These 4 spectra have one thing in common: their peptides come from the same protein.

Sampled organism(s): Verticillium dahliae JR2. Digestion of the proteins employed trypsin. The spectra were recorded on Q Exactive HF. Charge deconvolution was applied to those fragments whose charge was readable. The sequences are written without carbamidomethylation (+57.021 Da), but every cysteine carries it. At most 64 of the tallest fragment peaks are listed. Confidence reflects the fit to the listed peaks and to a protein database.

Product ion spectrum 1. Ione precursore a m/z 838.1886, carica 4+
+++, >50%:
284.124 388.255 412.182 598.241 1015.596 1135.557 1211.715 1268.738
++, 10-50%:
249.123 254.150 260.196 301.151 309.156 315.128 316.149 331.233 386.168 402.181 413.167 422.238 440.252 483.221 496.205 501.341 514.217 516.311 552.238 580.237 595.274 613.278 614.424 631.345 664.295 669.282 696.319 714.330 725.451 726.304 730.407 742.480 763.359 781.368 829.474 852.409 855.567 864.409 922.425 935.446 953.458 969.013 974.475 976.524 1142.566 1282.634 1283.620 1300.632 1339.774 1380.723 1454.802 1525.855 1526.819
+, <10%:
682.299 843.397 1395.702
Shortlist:
1) LSAPAPGEETVTFIPDAQADAGPVCLQLLGALK (0.99)
Ion assignments: TF internal 249.12 | b3-H2O+ 254.15 | y2+ 260.20 | PGE internal 284.12 | DAQ internal 315.13 | y3+ 331.23 | DAQA internal 386.17 | y4+ 388.26 | CLQ internal 402.18 | PDAQ internal 412.18 | PGEE internal 413.17 | b5-H2O+ 422.24 | b5+ 440.25 | PDAQA internal 483.22 | y5+ 501.34 | PGEET internal 514.22 | PGEETV internal 613.28 | y6+ 614.42 | y7-NH3+ 725.45 | y7+ 742.48 | b9+ 852.41 | y8+ 855.57 | b10-H2O+ 935.45 | b10+ 953.46 | y19++ 969.01 | y9+ 1015.60 | b12-H2O+ 1135.56 | y11+ 1211.72 | y12+ 1268.74 | b13-H2O+ 1282.63 | b13+ 1300.63 | y13+ 1339.77 | b14-H2O+ 1395.70 | y14+ 1454.80 | y15+ 1525.86

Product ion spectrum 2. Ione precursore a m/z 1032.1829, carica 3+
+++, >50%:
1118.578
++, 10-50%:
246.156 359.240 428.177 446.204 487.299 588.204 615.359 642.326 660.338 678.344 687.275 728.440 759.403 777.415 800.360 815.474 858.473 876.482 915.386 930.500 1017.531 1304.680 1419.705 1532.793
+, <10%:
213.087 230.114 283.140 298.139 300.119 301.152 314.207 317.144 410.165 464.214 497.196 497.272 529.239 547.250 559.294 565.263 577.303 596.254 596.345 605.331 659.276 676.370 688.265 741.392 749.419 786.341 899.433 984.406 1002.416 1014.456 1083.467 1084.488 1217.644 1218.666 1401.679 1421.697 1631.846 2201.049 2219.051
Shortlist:
1) TAGAYTLVVPDSQCVIDSVTSDSIQQIAR (0.99)
Ion assignments: PD internal 213.09 | b3+ 230.11 | y2+ 246.16 | b4-H2O+ 283.14 | PDS internal 300.12 | b4+ 301.15 | TLV internal 314.21 | y3+ 359.24 | PDSQ internal 428.18 | b5-H2O+ 446.20 | b5+ 464.21 | y4+ 487.30 | b6-H2O+ 547.25 | b6+ 565.26 | PDSQC internal 588.20 | y5+ 615.36 | b7-H2O+ 660.34 | b7+ 678.34 | PDSQCV internal 687.28 | y6+ 728.44 | a8+ 749.42 | b8-H2O+ 759.40 | b8+ 777.42 | y7+ 815.47 | b9-H2O+ 858.47 | b9+ 876.48 | y8+ 930.50 | y9+ 1017.53 | y10+ 1118.58 | y11+ 1217.64 | y12+ 1304.68 | y13+ 1419.71 | y14+ 1532.79 | y15+ 1631.85 | y20-H2O+ 2201.05 | y20+ 2219.05

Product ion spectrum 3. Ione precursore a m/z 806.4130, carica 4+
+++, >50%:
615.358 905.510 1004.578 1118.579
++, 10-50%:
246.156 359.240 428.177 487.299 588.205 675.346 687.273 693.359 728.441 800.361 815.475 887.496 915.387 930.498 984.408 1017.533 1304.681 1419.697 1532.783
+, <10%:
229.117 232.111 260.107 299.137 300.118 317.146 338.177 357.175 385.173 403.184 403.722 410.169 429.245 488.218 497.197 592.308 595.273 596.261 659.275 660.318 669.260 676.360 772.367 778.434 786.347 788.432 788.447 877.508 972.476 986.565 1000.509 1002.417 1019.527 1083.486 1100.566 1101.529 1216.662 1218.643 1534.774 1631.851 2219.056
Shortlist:
1) KTAGAYTLVVPDSQCVIDSVTSDSIQQIAR (0.99)
Ion assignments: ID internal 229.12 | CV-CO internal 232.11 | y2+ 246.16 | CV internal 260.11 | PDS internal 300.12 | b7-H2O++ 338.18 | y3+ 359.24 | DSVT internal 403.18 | b8++ 403.72 | PDSQ internal 428.18 | b5+ 429.25 | y4+ 487.30 | CVID internal 488.22 | PDSQC internal 588.21 | b6+ 592.31 | y5+ 615.36 | b7-H2O+ 675.35 | PDSQCV internal 687.27 | b7+ 693.36 | y6+ 728.44 | b8-H2O+ 788.43 | y7+ 815.48 | a9+ 877.51 | b9-H2O+ 887.50 | b9+ 905.51 | y8+ 930.50 | b10-H2O+ 986.57 | y9-NH3+ 1000.51 | b10+ 1004.58 | y9+ 1017.53 | y10-H2O+ 1100.57 | y20-NH3++ 1101.53 | y10+ 1118.58 | b12+ 1216.66 | y12+ 1304.68 | y13+ 1419.70 | y14+ 1532.78 | y15+ 1631.85 | y20+ 2219.06

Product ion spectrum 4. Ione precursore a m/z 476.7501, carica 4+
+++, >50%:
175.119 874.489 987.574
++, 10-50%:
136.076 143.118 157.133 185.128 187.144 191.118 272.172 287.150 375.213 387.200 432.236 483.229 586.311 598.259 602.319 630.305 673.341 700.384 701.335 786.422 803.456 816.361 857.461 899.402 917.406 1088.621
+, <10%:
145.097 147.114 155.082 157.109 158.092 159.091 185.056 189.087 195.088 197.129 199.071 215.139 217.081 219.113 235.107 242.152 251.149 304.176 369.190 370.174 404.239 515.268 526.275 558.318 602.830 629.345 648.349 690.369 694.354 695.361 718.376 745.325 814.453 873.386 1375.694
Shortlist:
1) AFRGPGDDTIALFRPDR (0.99)
Ion assignments: GP internal 155.08 | y1-H2O+ 157.11 | IA-CO internal 157.13 | y1-NH3+ 158.09 | y1+ 175.12 | IA internal 185.13 | TI-CO internal 187.14 | DT-CO internal 189.09 | a2+ 191.12 | TI-H2O internal 197.13 | DT-H2O internal 199.07 | TI internal 215.14 | DT internal 217.08 | b2+ 219.11 | FR internal 304.18 | y3-H2O+ 369.19 | y3-NH3+ 370.17 | b3+ 375.21 | y3+ 387.20 | a4+ 404.24 | b4+ 432.24 | y4-NH3+ 526.28 | a6+ 558.32 | b6+ 586.31 | y5-NH3+ 673.34 | y5+ 690.37 | b7+ 701.34 | y6-NH3+ 786.42 | y6+ 803.46 | b8+ 816.36 | y7-NH3+ 857.46 | y7+ 874.49 | b9-H2O+ 899.40 | b9+ 917.41 | y8+ 987.57 | y9+ 1088.62 | y12+ 1375.69

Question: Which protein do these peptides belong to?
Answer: Branched-chain-amino-acid aminotransferase (BJF96_g6365, A0A444RRT8).

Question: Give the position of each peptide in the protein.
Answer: AFRGPGDDTIALFRPDR (71-87), KTAGAYTLVVPDSQCVIDSVTSDSIQQIAR (239-268), TAGAYTLVVPDSQCVIDSVTSDSIQQIAR (240-268), LSAPAPGEETVTFIPDAQADAGPVCLQLLGALK (327-359).

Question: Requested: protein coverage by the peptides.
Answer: 80 of 391 residues, which is 20%.